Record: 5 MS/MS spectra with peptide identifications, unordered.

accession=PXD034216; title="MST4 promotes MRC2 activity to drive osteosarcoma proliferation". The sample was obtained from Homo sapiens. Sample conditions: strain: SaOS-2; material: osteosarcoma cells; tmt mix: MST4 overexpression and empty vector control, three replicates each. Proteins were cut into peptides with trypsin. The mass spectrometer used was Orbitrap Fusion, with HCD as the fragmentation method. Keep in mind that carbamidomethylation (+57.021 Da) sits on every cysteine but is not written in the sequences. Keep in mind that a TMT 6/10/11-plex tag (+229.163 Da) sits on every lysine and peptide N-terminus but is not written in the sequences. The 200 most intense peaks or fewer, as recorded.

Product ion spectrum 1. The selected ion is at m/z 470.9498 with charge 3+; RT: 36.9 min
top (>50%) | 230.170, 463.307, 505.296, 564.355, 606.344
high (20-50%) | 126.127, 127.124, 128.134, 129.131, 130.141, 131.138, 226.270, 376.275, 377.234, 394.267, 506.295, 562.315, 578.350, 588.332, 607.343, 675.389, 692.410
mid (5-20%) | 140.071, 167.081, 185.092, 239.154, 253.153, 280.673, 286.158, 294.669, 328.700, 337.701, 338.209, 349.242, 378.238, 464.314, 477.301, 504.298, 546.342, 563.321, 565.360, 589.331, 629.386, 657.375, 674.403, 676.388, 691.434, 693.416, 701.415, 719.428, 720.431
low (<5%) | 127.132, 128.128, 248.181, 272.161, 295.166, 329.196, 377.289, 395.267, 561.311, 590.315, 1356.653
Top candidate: FQTLQTSK
How sure: 99%
Lower-ranked matches: -
Explained peaks:
reporter ion 126.127
reporter ion 127.124
reporter ion 127.132
reporter ion 128.128
reporter ion 128.134
reporter ion 129.131
reporter ion 130.141
reporter ion 131.138
intact tag 230.170
y4-H2O 2+ 337.701
a1 349.242
y1 376.275
b1 377.234
b1 iso1 378.238
y2 463.307
y2 iso1 464.314
a2 477.301
b2 505.296
b2 iso1 506.295
y3-H2O 546.342
y3 564.355
y3 iso1 565.360
a3 578.350
b3-H2O 588.332
b3-H2O iso1 589.331
b3 606.344
b3 iso1 607.343
y4-H2O 674.403
y4-NH3 675.389
y4-NH3 iso1 676.388
a4 691.434
y4 692.410
y4 iso1 693.416
b4-H2O 701.415
b4 719.428
b4 iso1 720.431

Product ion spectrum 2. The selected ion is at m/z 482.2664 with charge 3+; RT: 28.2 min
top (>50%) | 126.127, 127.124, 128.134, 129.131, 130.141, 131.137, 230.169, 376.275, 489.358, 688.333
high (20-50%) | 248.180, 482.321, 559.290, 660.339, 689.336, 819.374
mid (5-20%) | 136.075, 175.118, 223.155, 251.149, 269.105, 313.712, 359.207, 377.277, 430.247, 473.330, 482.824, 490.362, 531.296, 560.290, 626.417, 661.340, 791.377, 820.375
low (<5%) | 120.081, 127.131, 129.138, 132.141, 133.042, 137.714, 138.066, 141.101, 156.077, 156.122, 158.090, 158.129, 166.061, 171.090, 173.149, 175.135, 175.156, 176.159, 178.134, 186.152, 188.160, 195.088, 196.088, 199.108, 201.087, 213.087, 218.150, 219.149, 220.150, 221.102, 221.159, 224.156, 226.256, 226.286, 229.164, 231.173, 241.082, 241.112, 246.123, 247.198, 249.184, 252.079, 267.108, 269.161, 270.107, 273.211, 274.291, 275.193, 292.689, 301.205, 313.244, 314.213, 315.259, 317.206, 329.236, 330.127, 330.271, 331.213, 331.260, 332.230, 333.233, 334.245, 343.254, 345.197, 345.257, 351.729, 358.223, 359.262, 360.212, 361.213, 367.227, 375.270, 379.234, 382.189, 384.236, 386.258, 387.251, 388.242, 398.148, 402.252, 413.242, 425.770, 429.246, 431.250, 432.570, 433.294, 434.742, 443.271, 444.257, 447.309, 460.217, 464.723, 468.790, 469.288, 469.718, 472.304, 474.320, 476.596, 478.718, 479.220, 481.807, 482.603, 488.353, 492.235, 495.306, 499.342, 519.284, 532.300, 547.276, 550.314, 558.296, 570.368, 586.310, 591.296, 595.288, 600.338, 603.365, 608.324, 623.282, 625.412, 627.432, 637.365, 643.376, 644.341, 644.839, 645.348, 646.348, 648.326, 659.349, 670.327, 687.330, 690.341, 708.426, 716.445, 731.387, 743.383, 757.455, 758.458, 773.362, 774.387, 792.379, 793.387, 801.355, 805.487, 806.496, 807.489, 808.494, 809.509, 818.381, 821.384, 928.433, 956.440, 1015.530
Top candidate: EAEEMHIK
How sure: 99%
Lower-ranked matches: -
Explained peaks:
reporter ion 126.127
reporter ion 127.124
reporter ion 127.131
reporter ion 128.134
reporter ion 129.131
reporter ion 129.138
reporter ion 130.141
reporter ion 131.137
reporter ion iso1 132.141
internal AE 201.087
internal HI-CO 223.155
internal HI-CO iso1 224.156
intact tag 230.169
intact tag iso1 231.173
internal MH-CO 241.112
internal HI 251.149
internal MH 269.105
internal MH iso1 270.107
y3 2+ 313.712
y3 2+ iso1 314.213
internal AEE 330.127
b1 359.207
b1 iso1 360.212
y1 376.275
y1 iso1 377.277
y4 2+ 379.234
internal MHI 382.189
internal EMH 398.148
a2 402.252
b2 430.247
b2 iso1 431.250
b6-H2O 2+ 469.718
b6 2+ 478.718
b6 2+ iso1 479.220
y2 489.358
y2 iso1 490.362
a3 531.296
a3 iso1 532.300
b3 559.290
b3 iso1 560.290
y3 626.417
a4 660.339
a4 iso1 661.340
b4-H2O 670.327
b4 688.333
b4 iso1 689.336
b4 iso2 690.341
y4 757.455
y4 iso1 758.458
a5 791.377
a5 iso1 792.379
a5 iso2 793.387
b5-H2O 801.355
b5 819.374
b5 iso1 820.375
b5 iso2 821.384
a6 928.433
b6 956.440

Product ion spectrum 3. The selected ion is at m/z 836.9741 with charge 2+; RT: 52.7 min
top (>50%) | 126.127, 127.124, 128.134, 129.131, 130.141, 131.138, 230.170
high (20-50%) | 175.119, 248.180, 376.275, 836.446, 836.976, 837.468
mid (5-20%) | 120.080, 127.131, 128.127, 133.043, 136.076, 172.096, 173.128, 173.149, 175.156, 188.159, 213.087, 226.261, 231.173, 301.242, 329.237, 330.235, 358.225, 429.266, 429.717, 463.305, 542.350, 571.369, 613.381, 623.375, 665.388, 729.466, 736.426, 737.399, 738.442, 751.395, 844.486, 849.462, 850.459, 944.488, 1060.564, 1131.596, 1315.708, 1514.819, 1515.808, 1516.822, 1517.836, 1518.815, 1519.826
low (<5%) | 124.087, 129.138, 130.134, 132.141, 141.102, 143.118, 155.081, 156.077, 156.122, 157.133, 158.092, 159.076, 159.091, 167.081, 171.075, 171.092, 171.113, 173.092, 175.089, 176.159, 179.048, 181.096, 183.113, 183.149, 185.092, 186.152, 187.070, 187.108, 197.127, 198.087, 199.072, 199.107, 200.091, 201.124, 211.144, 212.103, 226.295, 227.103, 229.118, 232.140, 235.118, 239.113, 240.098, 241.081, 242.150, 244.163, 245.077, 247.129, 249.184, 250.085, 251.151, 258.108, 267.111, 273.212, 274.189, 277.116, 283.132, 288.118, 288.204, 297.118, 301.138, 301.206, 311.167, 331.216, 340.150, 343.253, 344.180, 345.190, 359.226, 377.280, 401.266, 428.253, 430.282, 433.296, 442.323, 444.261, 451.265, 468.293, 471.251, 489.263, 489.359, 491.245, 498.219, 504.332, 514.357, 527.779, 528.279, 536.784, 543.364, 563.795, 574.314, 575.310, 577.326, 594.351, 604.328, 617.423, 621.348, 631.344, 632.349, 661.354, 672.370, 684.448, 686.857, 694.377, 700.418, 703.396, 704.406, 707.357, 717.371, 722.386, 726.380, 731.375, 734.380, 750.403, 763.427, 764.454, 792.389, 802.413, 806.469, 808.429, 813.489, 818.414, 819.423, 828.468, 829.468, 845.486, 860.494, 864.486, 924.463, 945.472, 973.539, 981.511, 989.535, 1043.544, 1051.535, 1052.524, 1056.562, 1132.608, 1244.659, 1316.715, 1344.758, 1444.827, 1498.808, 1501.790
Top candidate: QALASEDVTALLGR
How sure: 99%
Lower-ranked matches: -
Explained peaks:
reporter ion 126.127
reporter ion 127.124
reporter ion 127.131
reporter ion 128.127
reporter ion 128.134
reporter ion 129.131
reporter ion 129.138
reporter ion 130.134
reporter ion 130.141
reporter ion 131.138
reporter ion iso1 132.141
y1-NH3 158.092
y1 175.119
intact tag 230.170
intact tag iso1 231.173
y2 232.140
a1 330.235
b1 358.225
b1 iso1 359.226
a2 401.266
b2 429.266
a3 514.357
b3 542.350
b4 613.381
b5 700.418
y7 729.466
prec-NH3 2+ 828.468
prec 2+ 836.976
y8 844.486
y8 iso1 845.486
b7 944.488
y9 973.539
b8 1043.544
y10 1060.564
y11 1131.596
y11 iso1 1132.608
y12 1244.659
y13 1315.708
y13 iso1 1316.715
b13 1498.808

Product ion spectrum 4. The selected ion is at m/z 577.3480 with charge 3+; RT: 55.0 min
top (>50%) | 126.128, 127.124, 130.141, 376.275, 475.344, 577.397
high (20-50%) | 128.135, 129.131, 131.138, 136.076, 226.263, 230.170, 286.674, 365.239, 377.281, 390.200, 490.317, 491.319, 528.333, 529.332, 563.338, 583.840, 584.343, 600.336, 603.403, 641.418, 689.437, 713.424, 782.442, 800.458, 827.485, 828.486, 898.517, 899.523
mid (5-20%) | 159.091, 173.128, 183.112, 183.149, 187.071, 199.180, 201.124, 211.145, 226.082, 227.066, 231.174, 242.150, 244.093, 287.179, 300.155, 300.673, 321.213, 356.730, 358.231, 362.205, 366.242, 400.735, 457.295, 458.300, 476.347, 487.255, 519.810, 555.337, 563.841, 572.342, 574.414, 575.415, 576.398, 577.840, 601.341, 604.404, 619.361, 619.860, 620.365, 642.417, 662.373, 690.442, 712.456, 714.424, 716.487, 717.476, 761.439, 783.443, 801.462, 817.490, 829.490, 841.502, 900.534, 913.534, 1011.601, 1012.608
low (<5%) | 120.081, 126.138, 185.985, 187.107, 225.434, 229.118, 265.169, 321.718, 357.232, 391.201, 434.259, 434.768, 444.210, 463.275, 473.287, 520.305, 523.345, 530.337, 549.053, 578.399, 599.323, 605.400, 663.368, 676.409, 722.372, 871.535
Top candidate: CPILSLQDVVK
How sure: 99%
Lower-ranked matches: -
Explained peaks:
reporter ion 126.128
reporter ion 127.124
reporter ion 128.135
reporter ion 129.131
reporter ion 130.141
reporter ion 131.138
intact tag 230.170
intact tag iso1 231.174
a1 362.205
y1 376.275
y1 iso1 377.281
b1 390.200
b1 iso1 391.201
y5-NH3 2+ 400.735
internal SLQD 444.210
y2 475.344
y2 iso1 476.347
b2 487.255
a3 572.342
y3 574.414
y3 iso1 575.415
b3 600.336
b3 iso1 601.341
y4 689.437
y4 iso1 690.442
b4 713.424
b4 iso1 714.424
b5-H2O 782.442
b5-H2O iso1 783.443
b5 800.458
b5 iso1 801.462
y5 817.490
b6 913.534

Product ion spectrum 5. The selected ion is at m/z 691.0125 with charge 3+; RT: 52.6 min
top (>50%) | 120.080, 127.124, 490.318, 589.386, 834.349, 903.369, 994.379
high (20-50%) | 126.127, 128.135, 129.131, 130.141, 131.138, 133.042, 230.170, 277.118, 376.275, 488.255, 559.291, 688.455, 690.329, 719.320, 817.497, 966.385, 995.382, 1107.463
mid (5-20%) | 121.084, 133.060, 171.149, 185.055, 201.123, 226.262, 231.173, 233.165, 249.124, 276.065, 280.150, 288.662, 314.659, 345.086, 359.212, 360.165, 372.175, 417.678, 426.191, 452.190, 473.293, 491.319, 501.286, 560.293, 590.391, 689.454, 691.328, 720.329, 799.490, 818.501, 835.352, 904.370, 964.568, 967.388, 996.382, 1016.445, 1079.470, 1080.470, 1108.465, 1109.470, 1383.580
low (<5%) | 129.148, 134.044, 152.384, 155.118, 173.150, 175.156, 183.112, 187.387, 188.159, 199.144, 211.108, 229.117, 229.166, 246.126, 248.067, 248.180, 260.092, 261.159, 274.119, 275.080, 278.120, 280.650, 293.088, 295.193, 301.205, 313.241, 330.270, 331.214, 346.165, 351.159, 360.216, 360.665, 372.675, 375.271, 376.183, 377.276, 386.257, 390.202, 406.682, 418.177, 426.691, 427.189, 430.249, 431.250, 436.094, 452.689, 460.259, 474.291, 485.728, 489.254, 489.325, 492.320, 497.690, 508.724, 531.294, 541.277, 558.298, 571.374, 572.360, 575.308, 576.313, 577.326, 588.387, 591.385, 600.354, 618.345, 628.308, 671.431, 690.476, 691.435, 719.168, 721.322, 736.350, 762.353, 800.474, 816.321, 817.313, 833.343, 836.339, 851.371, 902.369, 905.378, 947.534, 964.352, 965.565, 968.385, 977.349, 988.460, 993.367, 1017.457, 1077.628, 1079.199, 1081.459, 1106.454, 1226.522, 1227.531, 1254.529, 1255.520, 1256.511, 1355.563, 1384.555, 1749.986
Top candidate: EEACDCLFEVVNK
How sure: 99%
Lower-ranked matches: -
Explained peaks:
Imm-F 120.080
Imm-F iso1 121.084
reporter ion 126.127
reporter ion 127.124
reporter ion 128.135
reporter ion 129.131
reporter ion 130.141
reporter ion 131.138
Imm-C(cam) 133.042
Imm-C(cam) iso1 134.044
internal VV-CO 171.149
internal VV 199.144
internal EV-CO 201.123
internal EV-H2O 211.108
internal EV 229.117
intact tag 230.170
intact tag iso1 231.173
internal LF-CO 233.165
internal CL-CO 246.126
internal CD-CO 248.067
internal FE-CO 249.124
internal LF 261.159
internal CL 274.119
internal CD 276.065
internal FE 277.118
internal FE iso1 278.120
y3 2+ 295.193
a1 331.214
b1 359.212
b1 iso1 360.216
internal FEV 376.183
y1 376.275
y1 iso1 377.276
internal LFE 390.202
internal CDC 436.094
a2 460.259
y2-NH3 473.293
y2-NH3 iso1 474.291
b2 488.255
b2 iso1 489.254
y2 490.318
y2 iso1 491.319
y2 iso2 492.320
a3 531.294
b3-H2O 541.277
b3 559.291
b3 iso1 560.293
y3-H2O 571.374
y3-NH3 572.360
y3 589.386
y3 iso1 590.391
y4-NH3 671.431
y4 688.455
y4 iso1 689.454
a4 691.328
b4 719.320
b4 iso1 720.329
y5-H2O 799.490
y5-NH3 800.474
y5 817.497
y5 iso1 818.501
b5 834.349
b5 iso1 835.352
y6-NH3 947.534
y6 964.568
y6 iso1 965.565
a6 966.385
a6 iso1 967.388
a6 iso2 968.385
b6 994.379
b6 iso1 995.382
b6 iso2 996.382
a7 1079.470
a7 iso1 1080.470
b7 1107.463
b7 iso1 1108.465
b7 iso2 1109.470
b8 1254.529
b9 1383.580